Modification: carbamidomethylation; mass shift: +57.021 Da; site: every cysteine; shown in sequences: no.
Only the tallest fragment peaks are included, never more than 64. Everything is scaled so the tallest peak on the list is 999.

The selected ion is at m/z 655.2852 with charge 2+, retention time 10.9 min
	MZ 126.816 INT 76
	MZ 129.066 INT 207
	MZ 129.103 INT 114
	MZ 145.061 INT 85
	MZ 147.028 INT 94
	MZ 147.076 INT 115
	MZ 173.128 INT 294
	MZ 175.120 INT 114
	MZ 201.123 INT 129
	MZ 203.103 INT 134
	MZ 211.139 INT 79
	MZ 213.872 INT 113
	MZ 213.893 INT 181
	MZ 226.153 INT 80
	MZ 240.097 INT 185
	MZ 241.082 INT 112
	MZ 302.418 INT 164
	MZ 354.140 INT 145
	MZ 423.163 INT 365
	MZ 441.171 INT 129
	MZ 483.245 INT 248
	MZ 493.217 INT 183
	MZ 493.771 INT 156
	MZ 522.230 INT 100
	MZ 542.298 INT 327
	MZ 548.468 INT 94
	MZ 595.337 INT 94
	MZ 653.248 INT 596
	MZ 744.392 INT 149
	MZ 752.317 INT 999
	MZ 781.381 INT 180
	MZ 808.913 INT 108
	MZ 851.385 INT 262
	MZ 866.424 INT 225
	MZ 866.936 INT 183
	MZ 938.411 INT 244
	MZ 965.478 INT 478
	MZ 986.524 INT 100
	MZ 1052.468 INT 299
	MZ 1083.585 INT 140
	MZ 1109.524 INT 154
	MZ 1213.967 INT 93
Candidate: EQNSVVCSCAR (99%)
Modifications: only the fixed ones; Calculated monoisotopic mass: 1308.5551 Da; Share of listed intensity explained: 39%; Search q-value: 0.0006; Organism: Homo sapiens; Specificity: one end was not made by the enzyme
Fragment matches:
175.120: y1
240.097: b2-18
241.082: b2-17
354.140: b3-18
441.171: b4-18
493.217: y4
653.248: y5
752.317: y6
851.385: y7
938.411: y8
1052.468: y9

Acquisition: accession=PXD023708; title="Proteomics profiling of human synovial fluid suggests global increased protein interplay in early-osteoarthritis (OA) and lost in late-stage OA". The sample was taken from Homo sapiens. Hyaluronidase treatment, MARS Hu7 depletion, reduction/alkylation, ethanol precipitation, trypsin digestion, 30 kDa filter and C18 cleanup, iRT spike-in; EASY-nLC 1000 nano C18 125 min gradient on Q Exactive HF-X, DIA and DDA. Conditions of this sample: material: synovial fluid; clinical group: knee osteoarthritis. The digestion used trypsin. The mass spectrometer used was Q Exactive HF-X, with HCD as the fragmentation method.